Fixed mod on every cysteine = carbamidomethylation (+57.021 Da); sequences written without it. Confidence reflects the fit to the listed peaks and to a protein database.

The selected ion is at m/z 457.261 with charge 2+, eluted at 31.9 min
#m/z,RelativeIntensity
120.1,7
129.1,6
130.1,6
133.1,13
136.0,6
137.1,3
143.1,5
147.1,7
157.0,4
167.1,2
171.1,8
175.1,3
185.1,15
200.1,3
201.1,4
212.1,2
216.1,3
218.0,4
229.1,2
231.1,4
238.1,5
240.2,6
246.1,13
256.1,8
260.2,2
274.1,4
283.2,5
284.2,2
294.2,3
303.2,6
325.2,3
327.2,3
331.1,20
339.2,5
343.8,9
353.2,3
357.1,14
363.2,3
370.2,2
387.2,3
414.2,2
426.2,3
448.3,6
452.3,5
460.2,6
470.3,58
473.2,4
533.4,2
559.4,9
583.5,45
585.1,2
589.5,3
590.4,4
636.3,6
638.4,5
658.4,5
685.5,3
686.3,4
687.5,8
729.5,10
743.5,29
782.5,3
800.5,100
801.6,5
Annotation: y1 (185.1), y2 (256.1), y3 (357.1), y4 (470.3), y5 (583.5), y6 (743.5), y7 (800.5), b2 (171.1), b3 (331.1), b6 (658.4), b7 (729.5), y1-H2O (167.1), y3-H2O (339.2), y4-H2O (452.3), y7-H2O (782.5), b4-H2O (426.2), a2 (143.1), a3 (303.2), y7 isotope (801.6)
Likeliest peptide: IGCIITAR(+10.01)
Match confidence: very strong
Modifications: a heavy SILAC label on R8
Cleavages seen: 7 of 7
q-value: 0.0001
Protein match: Aminoacyl tRNA synthase complex-interacting multifunctional protein 1 (AIMP1, Q12904)
Organism: Homo sapiens
Order taken from the database: none

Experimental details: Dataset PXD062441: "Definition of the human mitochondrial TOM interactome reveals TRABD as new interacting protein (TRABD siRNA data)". Species sampled: Homo sapiens. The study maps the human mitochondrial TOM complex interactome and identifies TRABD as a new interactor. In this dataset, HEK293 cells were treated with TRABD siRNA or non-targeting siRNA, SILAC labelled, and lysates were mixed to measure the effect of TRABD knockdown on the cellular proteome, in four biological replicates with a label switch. The sample: strain: HEK293 Flp-In T-REx; material: whole cell lysate; medium: SILAC DMEM high glucose with 10% dialyzed FBS; time: 72 h after siRNA transfection; silac mix: TRABD siRNA versus non-targeting siRNA. Digestion of the proteins employed trypsin. Spectra from Orbitrap Ascend, fragmentation method HCD. The fragment scans are low resolution (about ±0.5 m/z).